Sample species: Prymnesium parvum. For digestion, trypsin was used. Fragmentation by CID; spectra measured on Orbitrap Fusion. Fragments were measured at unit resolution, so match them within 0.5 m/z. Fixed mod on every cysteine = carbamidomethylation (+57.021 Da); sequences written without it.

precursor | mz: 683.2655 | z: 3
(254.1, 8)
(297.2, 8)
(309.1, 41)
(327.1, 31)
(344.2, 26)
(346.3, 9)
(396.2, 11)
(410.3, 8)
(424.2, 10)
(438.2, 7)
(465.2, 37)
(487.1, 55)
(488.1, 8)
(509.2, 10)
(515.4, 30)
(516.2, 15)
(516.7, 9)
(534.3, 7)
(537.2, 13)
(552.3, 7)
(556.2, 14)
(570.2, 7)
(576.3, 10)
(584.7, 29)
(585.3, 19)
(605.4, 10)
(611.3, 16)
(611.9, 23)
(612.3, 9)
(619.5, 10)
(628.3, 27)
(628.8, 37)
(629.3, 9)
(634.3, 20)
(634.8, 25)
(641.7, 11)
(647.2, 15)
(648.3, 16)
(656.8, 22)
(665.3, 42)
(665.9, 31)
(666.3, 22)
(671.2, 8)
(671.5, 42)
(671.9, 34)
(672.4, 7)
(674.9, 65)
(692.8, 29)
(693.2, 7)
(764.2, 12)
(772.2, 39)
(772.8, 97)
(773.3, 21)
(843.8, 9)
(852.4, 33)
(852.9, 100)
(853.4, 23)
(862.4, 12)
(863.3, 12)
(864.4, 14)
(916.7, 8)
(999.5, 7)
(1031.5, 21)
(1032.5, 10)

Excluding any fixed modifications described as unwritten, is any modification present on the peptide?
The answer is no.

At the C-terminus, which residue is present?
Lysine (K)

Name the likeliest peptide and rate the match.
* ESQCCQSHPAYTCYEK [99%]

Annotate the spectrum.
674.9 (b11++), 487.1 (b4-H2O), 665.3 (b5), 772.2 (y12++), 852.4 (y13++), 665.9 (b11-H2O++), 327.1 (b3-H2O), 515.4 (y12+++), 628.3 (y10++), 1031.5 (y8), 647.2 (b5-H2O), 509.2 (b8++), 1032.5 (y8 iso1), 516.7 (y8++), 488.1 (b4-H2O iso1), 916.7 (y14++), 999.5 (b8-H2O)

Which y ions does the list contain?
y8, y10, y12, y13 and y14.

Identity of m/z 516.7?
m/z 516.7, ion y8++, the last 8 residues (PAYTCYEK), charge 2+.

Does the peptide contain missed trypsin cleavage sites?
Count: 0.

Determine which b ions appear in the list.
b5, b8 and b11.